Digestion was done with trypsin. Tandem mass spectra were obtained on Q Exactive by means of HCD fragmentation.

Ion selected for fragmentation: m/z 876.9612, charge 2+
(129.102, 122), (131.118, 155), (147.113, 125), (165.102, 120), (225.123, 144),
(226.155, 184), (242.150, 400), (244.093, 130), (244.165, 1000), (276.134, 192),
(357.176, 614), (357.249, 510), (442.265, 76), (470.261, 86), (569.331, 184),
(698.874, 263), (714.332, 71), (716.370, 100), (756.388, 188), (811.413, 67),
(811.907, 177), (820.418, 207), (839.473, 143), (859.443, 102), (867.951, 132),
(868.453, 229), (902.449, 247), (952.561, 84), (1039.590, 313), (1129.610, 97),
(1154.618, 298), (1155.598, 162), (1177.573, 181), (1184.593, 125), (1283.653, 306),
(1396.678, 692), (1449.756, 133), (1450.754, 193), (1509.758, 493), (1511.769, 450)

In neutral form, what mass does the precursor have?
It is 1751.908 Da, since (m/z − 1.00728) × 2 gives that value.

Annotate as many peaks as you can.
y1-H2O (129.10) | y1 (147.11) | b2-NH3 (225.12) | y2-H2O (226.16) | b2 (242.15) | internal QD (244.09) | y2 (244.17) | b3 (357.18) | y3 (357.25) | a4 (442.27) | b4 (470.26) | y5 (569.33) | y12++ (698.87) | b6 (714.33) | y13++ (756.39) | y14-H2O++ (811.41) | y14-NH3++ (811.91) | y14++ (820.42) | y7 (839.47) | p-H2O++ (867.95) | p-NH3++ (868.45) | y8 (952.56) | y9 (1039.59) | y10 (1154.62) | b10 (1184.59) | y11 (1283.65) | b12 (1396.68) | b13 (1509.76) | y13 (1511.77)

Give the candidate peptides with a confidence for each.
IQDLEDSLNRPDLPK, 99%

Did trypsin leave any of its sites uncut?
None were missed.

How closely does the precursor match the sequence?
The m/z calculates to 876.9600, so the error is +1.4 ppm.